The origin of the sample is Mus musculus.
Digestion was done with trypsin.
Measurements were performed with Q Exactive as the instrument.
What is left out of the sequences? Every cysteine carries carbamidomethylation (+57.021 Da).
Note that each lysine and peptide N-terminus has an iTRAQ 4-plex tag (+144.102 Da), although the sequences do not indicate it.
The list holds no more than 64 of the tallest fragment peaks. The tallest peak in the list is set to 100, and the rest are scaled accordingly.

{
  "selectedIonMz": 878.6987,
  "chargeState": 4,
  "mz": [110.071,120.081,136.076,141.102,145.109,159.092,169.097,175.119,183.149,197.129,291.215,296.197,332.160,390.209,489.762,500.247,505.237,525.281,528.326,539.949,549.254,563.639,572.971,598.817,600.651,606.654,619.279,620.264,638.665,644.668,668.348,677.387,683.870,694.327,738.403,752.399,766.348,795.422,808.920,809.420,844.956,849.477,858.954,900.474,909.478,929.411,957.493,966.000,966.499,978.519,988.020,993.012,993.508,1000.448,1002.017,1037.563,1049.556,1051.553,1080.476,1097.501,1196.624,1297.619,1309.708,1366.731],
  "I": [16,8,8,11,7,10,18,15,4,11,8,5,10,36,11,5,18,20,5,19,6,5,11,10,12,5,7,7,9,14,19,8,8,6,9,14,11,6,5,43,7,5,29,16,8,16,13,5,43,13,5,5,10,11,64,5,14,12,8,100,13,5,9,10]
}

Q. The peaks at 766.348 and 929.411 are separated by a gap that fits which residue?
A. The step is 163.063; tyrosine (Y) has residue mass 163.063 and matches it.

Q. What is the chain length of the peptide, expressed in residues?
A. Residues: 29.

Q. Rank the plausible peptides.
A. MKETAEAFLGHNVTNAVITVPAYFNDSQR - 99%

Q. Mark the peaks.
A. 1097.50: y9; 1002.02: b16^2+; 809.42: b12^2+; 966.50: b15^2+; 390.21: y3; 858.95: b13^2+; 525.28: b7^2+; 539.95: b12^3+; 668.35: b16^3+; 505.24: y4; 169.10: PA internal; 900.47: b14-18^2+; 110.07: imm H; 929.41: y7; 175.12: y1; 1049.56: b7; 752.40: b11^2+; 644.67: b15^3+; 1196.62: b8; 978.52: b6; 957.49: b15-18^2+; 1051.55: b17^2+; 1000.45: y8; 766.35: y6; 197.13: VP internal; 572.97: b13^3+; 489.76: b6^2+; 141.10: PA-28 internal; 993.51: b16-17^2+; 332.16: PAY internal; 598.82: b8^2+; 1366.73: b10; 1309.71: b9; 136.08: imm Y; 683.87: b10^2+; 909.48: b14^2+; 120.08: imm F; 1080.48: y9-17; 677.39: b3; 619.28: y5; 145.11: cleaved tag; 549.25: y9^2+; 1297.62: y11; 993.01: b16-18^2+; 849.48: b5; 606.65: b14^3+